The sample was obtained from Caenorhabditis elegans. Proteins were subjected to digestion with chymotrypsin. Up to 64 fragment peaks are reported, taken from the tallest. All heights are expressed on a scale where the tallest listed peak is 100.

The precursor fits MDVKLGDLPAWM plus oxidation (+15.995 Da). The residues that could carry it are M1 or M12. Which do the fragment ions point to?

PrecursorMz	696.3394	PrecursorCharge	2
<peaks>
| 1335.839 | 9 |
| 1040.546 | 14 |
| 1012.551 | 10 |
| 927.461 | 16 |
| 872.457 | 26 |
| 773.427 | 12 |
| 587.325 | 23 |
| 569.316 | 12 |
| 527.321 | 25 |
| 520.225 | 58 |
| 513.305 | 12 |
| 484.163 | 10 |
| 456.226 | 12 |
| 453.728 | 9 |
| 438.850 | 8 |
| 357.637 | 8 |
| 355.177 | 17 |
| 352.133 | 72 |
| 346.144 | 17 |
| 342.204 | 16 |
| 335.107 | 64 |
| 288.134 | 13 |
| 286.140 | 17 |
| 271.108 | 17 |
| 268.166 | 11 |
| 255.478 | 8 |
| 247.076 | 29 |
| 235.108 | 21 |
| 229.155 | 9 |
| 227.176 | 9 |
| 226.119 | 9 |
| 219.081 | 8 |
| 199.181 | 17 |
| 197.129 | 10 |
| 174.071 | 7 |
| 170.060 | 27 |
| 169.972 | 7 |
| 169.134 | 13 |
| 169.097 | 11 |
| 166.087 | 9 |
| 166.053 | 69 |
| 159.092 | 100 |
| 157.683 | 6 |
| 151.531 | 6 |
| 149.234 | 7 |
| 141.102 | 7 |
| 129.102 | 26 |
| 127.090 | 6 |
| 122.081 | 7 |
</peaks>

Site: M12. Peptide: MDVKLGDLPAWM(+15.99). M12, not M1, is consistent with y1 at 166.053, y2 at 352.133 and y4 at 520.225.

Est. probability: 99%
Annotated peaks: int. PA-28 at 141.102, immonium W at 159.092, y1 at 166.053, int. PA at 169.097, a2 at 219.081, b2 at 247.076, int. LGD at 286.140, y2-64 at 288.134, b3 at 346.144, y2 at 352.133, int. PAW at 355.177, b4-18 at 456.226, y4 at 520.225, b5-18 at 569.316, b5 at 587.325, b8 at 872.457, a10 at 1012.551, b10 at 1040.546